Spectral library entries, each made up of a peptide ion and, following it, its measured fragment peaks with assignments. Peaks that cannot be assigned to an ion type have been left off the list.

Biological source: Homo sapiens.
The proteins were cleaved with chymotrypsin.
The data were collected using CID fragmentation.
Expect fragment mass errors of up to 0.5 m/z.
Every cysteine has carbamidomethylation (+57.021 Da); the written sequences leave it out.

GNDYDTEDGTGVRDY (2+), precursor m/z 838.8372
[1227.53,52] = y_11
[1224.43,29] = b_12
[1208.62,63] = b_12-NH3 13C
[1207.54,100] = b_12-NH3
[1206.51,43] = b_12-H2O
[1112.56,57] = y_10
[1011.40,40] = y_9
[910.41,46] = b_8
[882.42,54] = y_8
[767.43,49] = y_7
[748.30,37] = b_14++
[695.91,28] = y_12++
[609.38,63] = y_5
[453.23,62] = y_3
Confidence: 0.99

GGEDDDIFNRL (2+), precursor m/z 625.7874
[1007.46,8] = y_8
[892.44,7] = y_7
[849.33,10] = b_8
[778.44,5] = y_6 13C
[777.42,9] = y_6
[703.23,5] = b_7 13C
[702.23,23] = b_7
[684.28,9] = b_7-H2O
[662.38,10] = y_5
[617.00,100] = parent-H2O++
[589.20,8] = b_6
[571.12,9] = b_6-H2O
[560.26,31] = b_10++
[550.35,12] = y_4 13C
[549.35,50] = y_4
[474.20,4] = b_5
[402.24,16] = y_3
[288.23,5] = y_2
Confidence: 0.85
Close rivals: GGEDDDIFNRI (prob. 0.10)